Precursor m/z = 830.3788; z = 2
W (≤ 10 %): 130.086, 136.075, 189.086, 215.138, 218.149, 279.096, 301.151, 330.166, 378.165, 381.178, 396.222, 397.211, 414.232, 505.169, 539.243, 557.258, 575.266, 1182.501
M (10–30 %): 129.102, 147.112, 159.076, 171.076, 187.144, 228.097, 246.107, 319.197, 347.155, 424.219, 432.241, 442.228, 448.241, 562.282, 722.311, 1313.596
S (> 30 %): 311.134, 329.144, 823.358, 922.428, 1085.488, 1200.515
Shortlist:
* TGSTIDYVTC[Carbamidomethyl]NETAK 99%
Molecular formula: C68H110N18O28S
Theoretical neutral mass: 1658.7458 Da
Order not shown by the fragments: T1-G2
Peak identities:
y10	1200.515
y7	823.358
b4-H2O	329.144
y8	922.428
y9	1085.488
b2	159.076
y6	722.311
b3-H2O	228.097
y11	1313.596
int. ST-H2O	171.076
int. TI-CO	187.144
y1-H2O	129.102
y5	562.282
b3	246.107
b5-H2O	442.228
y4	448.241
y3	319.197
b4	347.155
y1	147.112
int. TC[Carbamidomethyl]NE	505.169
int. TI	215.138
imm. Y	136.075
int. DY	279.096
y2	218.149
y10-H2O	1182.501
int. TID	330.166
b6	575.266
b6-H2O	557.258
int. DYV	378.165
y1-NH3	130.086
int. ST	189.086

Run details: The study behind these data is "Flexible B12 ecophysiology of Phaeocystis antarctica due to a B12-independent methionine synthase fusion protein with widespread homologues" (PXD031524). Species: Phaeocystis antarctica. Protein digestion was performed with trypsin. Recorded on Q Exactive.